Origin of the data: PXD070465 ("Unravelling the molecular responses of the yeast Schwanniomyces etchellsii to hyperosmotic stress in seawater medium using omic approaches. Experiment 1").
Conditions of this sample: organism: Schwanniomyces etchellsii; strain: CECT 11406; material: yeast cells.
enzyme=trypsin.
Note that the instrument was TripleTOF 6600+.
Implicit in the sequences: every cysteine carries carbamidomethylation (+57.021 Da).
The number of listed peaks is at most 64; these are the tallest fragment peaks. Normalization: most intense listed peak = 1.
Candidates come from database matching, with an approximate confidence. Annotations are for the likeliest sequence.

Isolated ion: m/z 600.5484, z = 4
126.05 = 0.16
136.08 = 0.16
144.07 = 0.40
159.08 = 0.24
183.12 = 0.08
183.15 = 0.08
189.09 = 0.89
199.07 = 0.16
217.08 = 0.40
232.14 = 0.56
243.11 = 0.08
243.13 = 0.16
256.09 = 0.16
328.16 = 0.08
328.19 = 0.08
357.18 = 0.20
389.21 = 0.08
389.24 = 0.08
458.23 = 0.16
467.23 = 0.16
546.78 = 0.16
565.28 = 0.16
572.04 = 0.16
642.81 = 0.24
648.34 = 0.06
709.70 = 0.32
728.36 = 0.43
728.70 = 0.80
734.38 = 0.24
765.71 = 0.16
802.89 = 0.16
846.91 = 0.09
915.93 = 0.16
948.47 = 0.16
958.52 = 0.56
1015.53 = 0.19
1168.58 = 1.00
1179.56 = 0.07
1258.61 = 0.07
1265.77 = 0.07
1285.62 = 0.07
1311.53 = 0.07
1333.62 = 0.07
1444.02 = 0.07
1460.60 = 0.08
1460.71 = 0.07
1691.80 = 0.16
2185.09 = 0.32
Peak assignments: 232.14 y2 +GR, 1168.58 y9, 734.38 y12²⁺ +LAD, 1691.80 y14 +SH, 728.36 y19³⁺, 217.08 b2 +DT, 458.23 b5 +GAL, 802.89 b15²⁺, 199.07 b2-H2O, 256.09 b3-H2O, 389.21 b8-H2O²⁺, 189.09 a2, 136.08 Y immonium
Ranked matches:
  DTGALLHSHLADYPLRYEDGR [90%]
Mods: none; Formula: C105H159N31O34; Calculated mass: 2398.1666 Da; Backbone bonds with an ion: 7 of 20